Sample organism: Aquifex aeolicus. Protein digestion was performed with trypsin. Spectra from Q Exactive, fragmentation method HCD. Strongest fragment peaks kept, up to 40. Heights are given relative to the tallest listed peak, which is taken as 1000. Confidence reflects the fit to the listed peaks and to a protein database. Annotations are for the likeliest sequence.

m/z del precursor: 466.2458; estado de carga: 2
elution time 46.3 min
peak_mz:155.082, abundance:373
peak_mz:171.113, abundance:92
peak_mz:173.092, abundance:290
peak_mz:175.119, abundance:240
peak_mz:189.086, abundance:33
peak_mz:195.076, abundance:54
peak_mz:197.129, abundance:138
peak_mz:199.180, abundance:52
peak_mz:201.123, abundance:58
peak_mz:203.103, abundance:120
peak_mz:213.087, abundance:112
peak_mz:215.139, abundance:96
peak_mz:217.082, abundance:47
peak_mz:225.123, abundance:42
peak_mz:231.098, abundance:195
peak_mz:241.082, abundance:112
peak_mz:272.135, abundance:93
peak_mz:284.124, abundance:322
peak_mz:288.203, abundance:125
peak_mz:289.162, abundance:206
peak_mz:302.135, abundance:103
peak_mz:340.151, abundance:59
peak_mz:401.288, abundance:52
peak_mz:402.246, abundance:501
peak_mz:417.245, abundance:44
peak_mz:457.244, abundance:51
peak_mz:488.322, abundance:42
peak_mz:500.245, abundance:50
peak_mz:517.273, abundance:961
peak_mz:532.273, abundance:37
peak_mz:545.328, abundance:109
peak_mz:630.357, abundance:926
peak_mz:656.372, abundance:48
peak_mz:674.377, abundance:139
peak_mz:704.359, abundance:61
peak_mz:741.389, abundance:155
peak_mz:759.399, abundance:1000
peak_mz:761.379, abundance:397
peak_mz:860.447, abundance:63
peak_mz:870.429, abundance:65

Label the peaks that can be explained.
mz,ion
175.12,y1 +R
289.16,y2 +N
402.25,y3 +I
517.27,y4 +D
630.36,y5 +I
759.40,y6 +E
860.45,y7 +T
173.09,b2 +AT
302.14,b3 +E
272.14,y2-NH3
500.25,y4-NH3
741.39,y6-H2O
155.08,b2-H2O
284.12,b3-H2O
457.24,p-H2O^2
203.10,int(TE-CO)
213.09,int(TE-H2O)
231.10,int(TE)

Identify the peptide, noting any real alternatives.
ATEIDINR
Assignment confidence: 99%

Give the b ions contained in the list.
b2 and b3.

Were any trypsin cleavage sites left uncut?
No.

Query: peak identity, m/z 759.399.
The signal at m/z 759.399 corresponds to y6, namely the last 6 residues (EIDINR), charge 1+.

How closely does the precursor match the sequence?
Computed m/z 466.2458, giving 0.0 ppm error.